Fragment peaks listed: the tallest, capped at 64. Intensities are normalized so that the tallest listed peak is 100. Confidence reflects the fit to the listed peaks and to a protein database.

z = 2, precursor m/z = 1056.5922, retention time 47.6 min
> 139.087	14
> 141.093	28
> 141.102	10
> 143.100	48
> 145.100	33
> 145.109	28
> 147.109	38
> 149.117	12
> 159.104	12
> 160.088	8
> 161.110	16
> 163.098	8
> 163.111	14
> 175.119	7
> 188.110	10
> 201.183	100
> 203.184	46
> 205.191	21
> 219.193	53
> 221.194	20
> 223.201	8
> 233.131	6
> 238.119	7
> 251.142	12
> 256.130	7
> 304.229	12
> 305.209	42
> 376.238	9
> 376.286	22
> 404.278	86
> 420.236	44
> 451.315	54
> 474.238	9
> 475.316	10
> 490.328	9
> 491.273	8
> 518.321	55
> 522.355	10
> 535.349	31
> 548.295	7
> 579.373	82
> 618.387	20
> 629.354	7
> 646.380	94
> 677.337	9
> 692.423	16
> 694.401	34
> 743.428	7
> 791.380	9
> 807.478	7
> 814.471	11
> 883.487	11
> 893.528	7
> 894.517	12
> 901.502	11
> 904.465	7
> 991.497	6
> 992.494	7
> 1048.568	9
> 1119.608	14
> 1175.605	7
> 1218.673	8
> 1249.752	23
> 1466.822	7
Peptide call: (itraq8)-VNQPASFAVSLN(deam)GAK(itraq8)
Probability: 0.99
Mods: an iTRAQ 8-plex tag on the N-terminus, deamidation on N12 and an iTRAQ 8-plex tag on K15
Elemental formula: C80[13C]14H154N24[15N]2O28
Intensity explained: 45%
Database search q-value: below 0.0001
Protein: Filamin-A (FLNA, P21333)
Taxon: Homo sapiens
Residues the ladder does not order: none
Fragment matches:
646.380	b3
404.278	b1
579.373	y3
518.321	b2
451.315	y1
305.209	intact tag
694.401	y4
376.286	a1
618.387	a3
1119.608	b8
894.517	y6
814.471	b5
883.487	b6-18
901.502	b6
522.355	y2
1048.568	b7
490.328	a2
1218.673	b9
1466.822	y12
743.428	b4
256.130	int(PAS)
238.119	int(PAS-18)
629.354	b3-17
807.478	y5

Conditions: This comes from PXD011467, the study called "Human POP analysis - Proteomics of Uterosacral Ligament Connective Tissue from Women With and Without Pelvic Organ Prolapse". The sample analysed here came from Homo sapiens. Experimental condition: material: uterosacral ligament connective tissue. The proteins had been digested by trypsin. Instrument = Q Exactive.